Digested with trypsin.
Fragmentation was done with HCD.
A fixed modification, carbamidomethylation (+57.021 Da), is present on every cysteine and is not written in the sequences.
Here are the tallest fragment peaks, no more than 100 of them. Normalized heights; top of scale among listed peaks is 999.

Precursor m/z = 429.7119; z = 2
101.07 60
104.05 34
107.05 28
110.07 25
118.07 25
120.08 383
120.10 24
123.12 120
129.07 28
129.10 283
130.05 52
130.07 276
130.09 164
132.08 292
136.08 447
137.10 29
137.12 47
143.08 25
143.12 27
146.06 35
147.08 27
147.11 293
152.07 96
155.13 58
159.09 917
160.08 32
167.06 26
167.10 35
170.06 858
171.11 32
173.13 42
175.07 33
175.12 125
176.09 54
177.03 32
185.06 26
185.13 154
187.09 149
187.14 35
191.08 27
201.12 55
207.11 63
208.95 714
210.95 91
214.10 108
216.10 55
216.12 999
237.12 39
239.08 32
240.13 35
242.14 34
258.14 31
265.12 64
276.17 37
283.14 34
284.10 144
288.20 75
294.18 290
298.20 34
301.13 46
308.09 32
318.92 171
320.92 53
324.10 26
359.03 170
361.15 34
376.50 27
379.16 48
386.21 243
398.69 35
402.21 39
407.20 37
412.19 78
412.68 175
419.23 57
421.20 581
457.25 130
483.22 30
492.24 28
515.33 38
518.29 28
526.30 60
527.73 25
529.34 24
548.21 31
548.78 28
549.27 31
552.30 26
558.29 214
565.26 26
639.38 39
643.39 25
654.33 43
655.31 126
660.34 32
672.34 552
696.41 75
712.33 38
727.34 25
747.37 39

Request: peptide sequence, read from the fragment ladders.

In neutral form, the 2+ precursor at m/z 429.7119 has a mass of 857.409 Da.

The y series is read from the C-terminus and starts from water plus a proton (19.018):
y1 147.11: +128.09 = K
y2 294.18: +147.07 = F
y3 457.25: +163.07 = Y
y4 558.29: +101.04 = T
y5 672.34: +114.05 = N
From the last y ion to the intact peptide (MH+): 186.08 = W

For the matched peptide, WNTYFK, the calculated mass is 857.407 Da.

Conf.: 0.99
Peak assignments:
m/z 159.09: W immonium
m/z 421.20: parent-NH3++
m/z 672.34: y5
m/z 136.08: Y immonium
m/z 120.08: F immonium
m/z 147.11: y1
m/z 294.18: y2
m/z 129.10: y1-H2O
m/z 558.29: y4
m/z 130.09: y1-NH3
m/z 284.10: b2-NH3
m/z 457.25: y3
m/z 655.31: y5-NH3
m/z 379.16: internal NTY
m/z 301.13: b2
m/z 654.33: y5-H2O
m/z 276.17: y2-H2O
m/z 361.15: internal NTY-H2O
m/z 548.21: b4-NH3